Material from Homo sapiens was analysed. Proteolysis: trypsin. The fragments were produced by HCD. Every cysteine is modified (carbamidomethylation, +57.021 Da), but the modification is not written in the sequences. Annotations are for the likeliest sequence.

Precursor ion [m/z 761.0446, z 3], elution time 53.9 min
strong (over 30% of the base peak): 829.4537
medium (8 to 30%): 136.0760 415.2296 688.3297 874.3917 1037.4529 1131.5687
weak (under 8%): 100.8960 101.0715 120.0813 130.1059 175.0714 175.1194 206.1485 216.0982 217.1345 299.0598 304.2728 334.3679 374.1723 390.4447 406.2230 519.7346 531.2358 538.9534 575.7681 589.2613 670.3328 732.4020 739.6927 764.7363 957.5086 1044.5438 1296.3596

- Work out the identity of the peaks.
  829.4537: y7, 136.0760: immonium Y, 415.2296: y7(2+), 1037.4529: b9, 688.3297: b6, 874.3917: b8, 1131.5687: y10, 1044.5438: y9, 589.2613: b5, 175.1194: y1, 732.4020: y6, 216.0982: SQ internal, 120.0813: immonium F, 957.5086: y8, 101.0715: immonium Q, 374.1723: b3, 406.2230: y7-H2O(2+), 175.0714: SS internal, 217.1345: a2

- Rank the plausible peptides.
    PFESQVEGYLSSQPTQNTIR 99%